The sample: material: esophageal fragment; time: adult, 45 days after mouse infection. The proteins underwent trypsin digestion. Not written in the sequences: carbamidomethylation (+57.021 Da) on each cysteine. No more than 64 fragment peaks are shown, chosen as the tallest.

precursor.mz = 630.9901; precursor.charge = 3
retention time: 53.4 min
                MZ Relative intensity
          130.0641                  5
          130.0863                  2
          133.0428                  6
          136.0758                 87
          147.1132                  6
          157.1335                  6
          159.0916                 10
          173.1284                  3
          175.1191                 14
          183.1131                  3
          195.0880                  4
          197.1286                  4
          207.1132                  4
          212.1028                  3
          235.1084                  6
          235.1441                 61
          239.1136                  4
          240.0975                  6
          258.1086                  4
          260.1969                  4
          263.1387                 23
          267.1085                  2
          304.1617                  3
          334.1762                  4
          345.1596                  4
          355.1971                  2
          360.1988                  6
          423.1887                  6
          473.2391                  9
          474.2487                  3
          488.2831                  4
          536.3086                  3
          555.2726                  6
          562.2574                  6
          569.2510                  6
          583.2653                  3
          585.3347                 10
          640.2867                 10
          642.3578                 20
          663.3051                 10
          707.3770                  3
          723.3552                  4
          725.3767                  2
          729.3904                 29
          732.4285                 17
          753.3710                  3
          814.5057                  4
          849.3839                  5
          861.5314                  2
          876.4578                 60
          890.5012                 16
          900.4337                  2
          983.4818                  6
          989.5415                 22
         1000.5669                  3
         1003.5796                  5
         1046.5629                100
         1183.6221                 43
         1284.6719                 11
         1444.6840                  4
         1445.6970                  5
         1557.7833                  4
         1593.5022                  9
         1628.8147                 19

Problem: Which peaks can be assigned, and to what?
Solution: y(1) +R = 175.1191 | y(2) +E = 304.1617 | y(4) +AL = 488.2831 | y(5) +P = 585.3347 | y(6) +G = 642.3578 | y(7) +S = 729.3904 | y(8) +F = 876.4578 | y(9) +I = 989.5415 | y(10) +G = 1046.5629 | y(11) +H = 1183.6221 | y(12) +T = 1284.6719 | y(14) +IC = 1557.7833 | y(15) +A = 1628.8147 | b(2) +VY = 263.1387 | b(3) +A = 334.1762 | a(2) = 235.1441 | HG internal = 195.0880 | YA-CO internal = 207.1132 | YA internal = 235.1084 | TH internal = 239.1136 | AIC internal = 345.1596 | C(cam) immonium = 133.0428 | Y immonium = 136.0758

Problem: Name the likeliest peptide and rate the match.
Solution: VYAICTHGIFSGPALER, firm